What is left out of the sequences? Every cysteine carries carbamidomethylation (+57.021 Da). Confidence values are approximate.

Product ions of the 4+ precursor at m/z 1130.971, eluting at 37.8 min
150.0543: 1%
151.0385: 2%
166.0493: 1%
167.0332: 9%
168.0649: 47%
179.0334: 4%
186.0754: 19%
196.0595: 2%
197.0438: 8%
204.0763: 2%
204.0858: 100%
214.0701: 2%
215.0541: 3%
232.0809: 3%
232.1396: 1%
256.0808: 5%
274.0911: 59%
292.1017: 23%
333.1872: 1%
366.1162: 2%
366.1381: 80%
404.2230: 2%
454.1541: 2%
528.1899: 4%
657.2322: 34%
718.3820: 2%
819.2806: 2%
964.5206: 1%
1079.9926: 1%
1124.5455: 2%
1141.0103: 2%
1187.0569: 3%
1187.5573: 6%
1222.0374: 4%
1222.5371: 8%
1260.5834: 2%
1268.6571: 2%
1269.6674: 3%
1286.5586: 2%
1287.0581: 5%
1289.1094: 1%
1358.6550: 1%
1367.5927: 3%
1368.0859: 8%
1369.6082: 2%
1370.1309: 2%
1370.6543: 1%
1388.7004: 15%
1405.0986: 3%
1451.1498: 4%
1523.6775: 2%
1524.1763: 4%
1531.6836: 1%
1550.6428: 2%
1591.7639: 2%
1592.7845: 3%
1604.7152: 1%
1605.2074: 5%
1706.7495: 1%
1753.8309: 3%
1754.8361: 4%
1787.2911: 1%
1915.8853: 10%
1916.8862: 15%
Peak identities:
y2+ 232.14
y3+ 333.19
y4+ 404.22
y7+ 718.38
y9+ 964.52
y10+ 1124.55
y12+ 1358.66
ox HexNAc-2H2O 168.06
ox HexNAc-H2O 186.08
ox HexNAc 204.09
ox NeuAc-H2O 274.09
ox NeuAc 292.10
ox HexHexNAc 366.14
ox Hex2HexNAc 528.19
ox HexHexNAcNeuAc 657.23
Y1++ 1187.06
Y3++ 1369.61
Y5++ 1531.68
Y1++ M+1 1187.56
Rank 1: ITPNNN[Glycan:HexNAc4Hex5Fuc1NeuAc2]GTYACFVSNLATGR (confidence 90%)
PTMs: an N-glycan of composition HexNAc4Hex5Fuc1NeuAc2 on N6; Formula: C182H290N34O96S; Monoisotopic mass: 4519.8577 Da; Backbone bonds with an ion: 7 of 19; Precursor neutral mass: 4519.855 Da

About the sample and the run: Protein digestion was performed with trypsin. These are HCD spectra.